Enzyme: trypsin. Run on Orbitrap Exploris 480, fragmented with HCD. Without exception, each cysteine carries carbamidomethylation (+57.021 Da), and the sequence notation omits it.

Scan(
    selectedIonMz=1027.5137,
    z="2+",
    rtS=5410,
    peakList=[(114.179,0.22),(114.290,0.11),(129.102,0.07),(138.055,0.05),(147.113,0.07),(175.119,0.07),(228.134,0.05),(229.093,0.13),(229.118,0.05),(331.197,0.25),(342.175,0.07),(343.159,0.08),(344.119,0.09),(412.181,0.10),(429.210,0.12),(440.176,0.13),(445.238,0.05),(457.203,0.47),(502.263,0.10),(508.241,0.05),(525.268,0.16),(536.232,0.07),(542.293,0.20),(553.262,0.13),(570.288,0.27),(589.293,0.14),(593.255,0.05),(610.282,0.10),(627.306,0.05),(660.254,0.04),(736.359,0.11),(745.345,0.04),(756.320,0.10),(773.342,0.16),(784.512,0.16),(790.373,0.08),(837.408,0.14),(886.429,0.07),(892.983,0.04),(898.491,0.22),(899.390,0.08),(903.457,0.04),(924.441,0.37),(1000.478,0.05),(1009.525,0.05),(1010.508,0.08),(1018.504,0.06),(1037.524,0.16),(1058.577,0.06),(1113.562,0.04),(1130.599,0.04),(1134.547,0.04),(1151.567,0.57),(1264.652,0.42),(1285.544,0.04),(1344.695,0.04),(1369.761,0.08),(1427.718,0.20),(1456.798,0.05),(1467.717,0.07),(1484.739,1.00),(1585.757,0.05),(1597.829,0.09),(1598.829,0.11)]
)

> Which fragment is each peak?
y14 = 1484.739, y11 = 1151.567, b4 = 457.203, y12 = 1264.652, y9 = 924.441, b5 = 570.288, y3 = 331.197, a5 = 542.293, y13 = 1427.718, y10 = 1037.524, b7-NH3 = 773.342, y6 = 589.293, y8 = 837.408, b4-NH3 = 440.176, b5-NH3 = 553.262, internal NN = 229.093, a4 = 429.210, y7 = 736.359, y15 13C = 1598.829, y5 = 502.263, b6-NH3 = 610.282, y15 = 1597.829, internal DNN = 344.119, b3 = 343.159, b7 = 790.373, b8-NH3 = 886.429, internal NNI = 342.175, y1-H2O = 129.102, y1 = 147.113, y14-NH3 = 1467.717, precursor-H2O++ = 1018.504, b6 = 627.306, b2 = 229.118, y4 = 445.238, internal NI = 228.134, b9-NH3 = 1000.478, b8 = 903.457, y11-NH3 = 1134.547, b10-NH3 = 1113.562

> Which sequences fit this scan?
* LDNNIGYINLSTFSGNPSK (confidence 0.99)

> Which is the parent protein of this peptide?
Putative CtpA-like serine protease (BILFYP9_03199, A0A6N2W8A0, Bacteroides intestinalis), residues 194 to 212 (other genes whose proteins hold it: 7).

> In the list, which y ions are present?
y1, y3, y4, y5, y6, y7, y8, y9, y10, y11, y12, y13, y14 and y15.